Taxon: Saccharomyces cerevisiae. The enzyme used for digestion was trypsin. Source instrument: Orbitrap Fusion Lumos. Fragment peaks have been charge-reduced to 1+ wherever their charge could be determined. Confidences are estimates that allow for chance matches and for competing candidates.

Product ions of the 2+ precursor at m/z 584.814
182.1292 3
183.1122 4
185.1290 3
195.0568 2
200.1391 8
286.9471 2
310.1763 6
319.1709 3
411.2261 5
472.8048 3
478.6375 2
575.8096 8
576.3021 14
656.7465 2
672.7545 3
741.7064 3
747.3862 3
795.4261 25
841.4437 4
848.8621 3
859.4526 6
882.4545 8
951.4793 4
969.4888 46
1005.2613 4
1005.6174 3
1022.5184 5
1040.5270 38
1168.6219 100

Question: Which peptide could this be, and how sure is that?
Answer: KASSPSSLTYK
Posterior probability: 99%
Alternative assignments: n/a

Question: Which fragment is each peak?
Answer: p (1168.6219), y9 (969.4888), y10 (1040.5270), y7 (795.4261), p-NH3(2+) (576.3021), y8 (882.4545), b2 (200.1391), p-H2O(2+) (575.8096), b9 (859.4526), y2 (310.1763), b10 (1022.5184), y3 (411.2261), y9-H2O (951.4793), b9-H2O (841.4437), b2-NH3 (183.1122), b2-H2O (182.1292)

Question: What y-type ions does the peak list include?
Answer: y2, y3, y7, y8, y9 and y10.

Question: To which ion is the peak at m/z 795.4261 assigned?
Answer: m/z: 795.4261 | Ion: y7 | Description: the last 7 residues (PSSLTYK), charge 1+